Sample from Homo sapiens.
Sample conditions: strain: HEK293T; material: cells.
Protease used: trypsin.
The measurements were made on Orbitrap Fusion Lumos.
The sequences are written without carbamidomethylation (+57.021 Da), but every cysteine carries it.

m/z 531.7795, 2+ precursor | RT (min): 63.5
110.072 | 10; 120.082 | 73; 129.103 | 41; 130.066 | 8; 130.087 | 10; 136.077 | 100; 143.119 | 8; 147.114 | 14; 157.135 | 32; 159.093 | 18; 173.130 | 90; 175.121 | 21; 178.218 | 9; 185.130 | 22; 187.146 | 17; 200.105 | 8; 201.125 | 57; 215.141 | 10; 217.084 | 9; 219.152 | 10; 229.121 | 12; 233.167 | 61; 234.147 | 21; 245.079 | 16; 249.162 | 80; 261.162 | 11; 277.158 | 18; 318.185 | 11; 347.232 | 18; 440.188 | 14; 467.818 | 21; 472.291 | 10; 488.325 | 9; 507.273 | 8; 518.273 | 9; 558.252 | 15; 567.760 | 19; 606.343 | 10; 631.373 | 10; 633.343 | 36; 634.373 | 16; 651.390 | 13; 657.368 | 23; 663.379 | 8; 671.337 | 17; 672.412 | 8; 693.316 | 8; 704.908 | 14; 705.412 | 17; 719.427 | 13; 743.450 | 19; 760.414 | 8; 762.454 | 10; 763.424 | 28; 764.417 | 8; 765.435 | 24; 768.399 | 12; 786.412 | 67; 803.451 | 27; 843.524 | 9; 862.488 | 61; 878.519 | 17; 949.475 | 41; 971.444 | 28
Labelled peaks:
| m/z | ion |
|---|---|
| 147.114 | y_1 +K |
| 234.147 | y_2 +S |
| 347.232 | y_3 +L |
| 657.368 | y_5 +FY |
| 786.412 | y_6 +E |
| 949.475 | y_7 +Y |
| 277.158 | b_2 +LY |
| 129.103 | y_1-18 |
| 130.087 | y_1-17 |
| 768.399 | y_6-18 |
| 249.162 | a_2 |
| 440.188 | internal YEF |
| 120.082 | immonium F |
| 136.077 | immonium Y |
Top hit: LYEFYLSK
How sure: 0.99
Other possibilities: -
Modifications: none
Elemental formula: C53H75N9O14
Precursor error: +1.0 ppm
Species: Homo sapiens